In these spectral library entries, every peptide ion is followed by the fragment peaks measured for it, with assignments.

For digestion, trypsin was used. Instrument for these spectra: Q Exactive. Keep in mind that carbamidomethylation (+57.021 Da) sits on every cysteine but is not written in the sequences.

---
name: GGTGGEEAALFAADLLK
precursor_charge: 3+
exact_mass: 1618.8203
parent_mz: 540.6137
mass_to_charge: [100.2992, 103.0542, 110.0712, 113.0707, 115.0506, 115.0863, 120.0806, 120.0894, 129.1019, 130.0862, 135.9182, 141.0662, 143.0812, 147.1125, 147.6952, 159.0762, 170.0923, 173.1296, 185.1276, 187.0707, 191.1169, 199.1797, 200.6643, 203.1029, 216.0986, 219.1118, 227.1752, 229.1180, 233.1652, 255.1078, 258.1072, 260.1962, 290.1487, 300.1547, 316.1129, 321.1259, 343.1966, 371.1937, 373.2782, 405.1759, 441.1708, 488.3082, 490.2623, 494.1985, 518.2607, 559.3429, 570.2147, 630.3777, 641.2495, 694.2713, 712.2902, 777.4462, 814.8391, 825.3667]
intensity: [1, 3, 2, 3, 2, 2, 100, 1, 8, 7, 1, 2, 3, 11, 2, 2, 3, 2, 2, 7, 10, 3, 2, 4, 3, 8, 2, 2, 4, 3, 19, 11, 3, 12, 3, 2, 9, 13, 6, 8, 4, 5, 4, 3, 4, 22, 9, 41, 12, 4, 17, 37, 3, 4]
annotation: [null, null, null, null, "b(2)", "internal AA-CO", "imm F", null, "y(1)-H2O", "y(1)-NH3", null, "internal GT-H2O", "internal AA", "y(1)", null, "internal GT", null, null, "internal AL", "internal GE", "internal FA-CO", "internal LL-CO", null, null, "b(3)", "internal FA", "internal LL", "internal DL", null, "b(4)-H2O", "internal AAD", "y(2)", "internal FAA", "internal ADL", "internal GEE", null, null, "internal AADL", "y(3)", "internal FAAD", "b(6)-H2O", "y(4)", null, null, null, "y(5)", "b(7)-H2O", "y(6)", "b(8)-H2O", null, "b(9)-H2O", "y(7)", null, "b(10)-H2O"]
Estimated confidence: almost certain

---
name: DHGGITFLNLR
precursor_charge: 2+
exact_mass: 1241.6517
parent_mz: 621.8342
mass_to_charge: [110.0717, 111.9947, 120.0811, 129.1025, 130.0866, 136.0756, 136.0870, 147.1126, 166.0616, 173.1283, 175.1194, 180.0765, 183.1492, 193.0725, 193.0974, 195.0883, 199.1081, 200.1400, 201.1232, 203.1029, 207.0883, 208.0712, 215.1387, 225.0984, 228.1345, 229.1184, 231.0958, 235.0829, 236.0665, 246.1813, 249.1250, 249.1603, 253.0933, 261.1240, 277.1547, 280.1041, 288.2033, 292.1039, 310.1141, 330.1677, 349.1244, 367.1354, 385.2206, 452.2251, 487.2589, 504.2729, 515.3335, 575.3395, 662.3981, 674.4078, 706.3319, 763.4427, 764.5759, 815.3671, 833.3748, 875.4872, 916.4700, 917.4880, 933.5533, 962.1221, 990.5747, 992.5592, 993.6155, 1207.6167]
intensity: [48, 3, 34, 24, 6, 29, 10, 10, 5, 3, 22, 9, 10, 3, 7, 4, 2, 3, 14, 3, 7, 7, 4, 34, 7, 7, 3, 12, 20, 3, 4, 4, 93, 2, 2, 3, 4, 7, 12, 5, 2, 8, 4, 3, 3, 4, 3, 5, 7, 5, 5, 31, 3, 10, 4, 4, 11, 3, 17, 3, 100, 6, 3, 17]
annotation: ["imm H", null, "imm F", null, null, null, null, null, null, null, "y(1)", null, null, null, null, "internal HG", null, "internal LN-CO", null, null, null, null, "internal IT", "a(2)", "internal LN", null, null, "b(2)-H2O", null, null, "internal TF", null, "b(2)", null, null, null, "y(2)", "b(3)-H2O", "b(3)", null, "b(4)-H2O", "b(4)", "y(3)-NH3", null, null, null, "y(4)", null, "y(5)", null, null, "y(6)", null, null, null, null, null, null, "y(8)", null, "y(9)", null, null, null]
Estimated confidence: almost certain

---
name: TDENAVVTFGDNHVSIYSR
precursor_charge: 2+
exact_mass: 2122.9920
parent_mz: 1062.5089
mass_to_charge: [175.1194, 186.0878, 199.9681, 217.0824, 244.0932, 245.0771, 262.1514, 285.1557, 297.1196, 299.1394, 315.1301, 327.1345, 328.1147, 346.1254, 359.1213, 367.1245, 369.1776, 380.1608, 425.2146, 430.1577, 442.1589, 460.1681, 478.1575, 486.1849, 496.1686, 503.2103, 513.1951, 514.1763, 531.2052, 543.2253, 585.2523, 595.2344, 602.2775, 612.2639, 613.2454, 625.3311, 630.2734, 712.3199, 724.3975, 729.3469, 746.3785, 747.8715, 771.3439, 861.4565, 870.4083, 958.4795, 975.5062, 1090.5129, 1147.5508, 1292.5367, 1294.6252, 1351.6383, 1363.5825, 1377.6671, 1378.6473, 1379.6331, 1395.6675, 1464.6265, 1465.6167, 1476.7136, 1494.7335, 1593.8083, 1650.7299, 1664.8387]
intensity: [4, 2, 4, 5, 3, 2, 3, 5, 2, 9, 3, 7, 2, 4, 4, 2, 3, 2, 8, 4, 1, 3, 1, 3, 5, 1, 5, 6, 27, 2, 10, 3, 3, 3, 7, 21, 7, 1, 6, 1, 12, 2, 4, 6, 1, 2, 36, 7, 44, 8, 33, 2, 6, 2, 5, 1, 100, 9, 9, 10, 87, 28, 2, 4]
annotation: ["y(1)", "internal NA", null, "b(2)", "internal EN", "internal DE", "y(2)", "internal NAV", "internal ENA-H2O", null, "internal ENA", null, "b(3)-H2O", "b(3)", "internal DEN", null, null, null, "y(3)", "internal DENA", "b(4)-H2O", "b(4)", null, null, null, "a(5)", "b(5)-H2O", "b(5)-NH3", "b(5)", null, null, null, "a(6)", "b(6)-H2O", "b(6)-NH3", "y(5)", "b(6)", "b(7)-NH3", "y(6)", "b(7)", null, "y(13)++", null, "y(7)", null, "y(8)-NH3", "y(8)", null, "y(10)", null, "y(11)", null, null, "y(12)-H2O", "y(12)-NH3", null, "y(12)", null, null, "y(13)-H2O", "y(13)", "y(14)", null, "y(15)"]
Estimated confidence: almost certain

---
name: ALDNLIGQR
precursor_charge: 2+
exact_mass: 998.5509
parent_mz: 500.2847
mass_to_charge: [101.0708, 102.0554, 112.0874, 120.0812, 129.1027, 130.0865, 136.0761, 141.0662, 143.1179, 147.1130, 157.1340, 158.0928, 169.0607, 175.1193, 183.1135, 185.0563, 185.0926, 185.1287, 200.1401, 201.1233, 202.0827, 212.0679, 215.1393, 218.1504, 225.1955, 228.1349, 229.1183, 230.0774, 237.1234, 243.1335, 253.1182, 253.1920, 268.1411, 280.1654, 286.1494, 298.1396, 300.1558, 303.1780, 315.1664, 325.1605, 326.1446, 343.1655, 360.1993, 369.1754, 371.1677, 393.2124, 397.1724, 411.2238, 414.1994, 439.2231, 456.2551, 473.2838, 482.2593, 515.3181, 527.2815, 586.3681, 683.3808, 700.4120, 757.4457, 798.4109, 815.4363, 826.4042, 869.4471, 939.4910]
intensity: [5, 2, 2, 13, 9, 4, 6, 8, 2, 2, 95, 7, 2, 30, 2, 2, 3, 27, 5, 3, 6, 3, 8, 2, 7, 4, 7, 25, 2, 6, 2, 2, 2, 2, 2, 3, 8, 4, 3, 4, 10, 30, 60, 9, 9, 2, 6, 5, 7, 3, 12, 82, 7, 6, 8, 23, 8, 51, 2, 16, 100, 3, 2, 2]
annotation: ["imm Q", null, "imm R-NH3", null, null, null, null, null, null, null, "a(2)", "y(1)-NH3", null, "y(1)", null, null, null, "b(2)", "internal NL-CO", "internal LD-CO", "internal DN-CO", null, null, null, null, "internal NL", "internal LD", "internal DN", null, null, null, null, null, null, "y(2)-NH3", null, "b(3)", "y(2)", null, null, null, null, "y(3)", null, null, null, "b(4)-NH3", null, "b(4)", null, "y(4)-NH3", "y(4)", null, null, "b(5)", "y(5)", "y(6)-NH3", "y(6)", null, "y(7)-NH3", "y(7)", null, null, null]
Estimated confidence: almost certain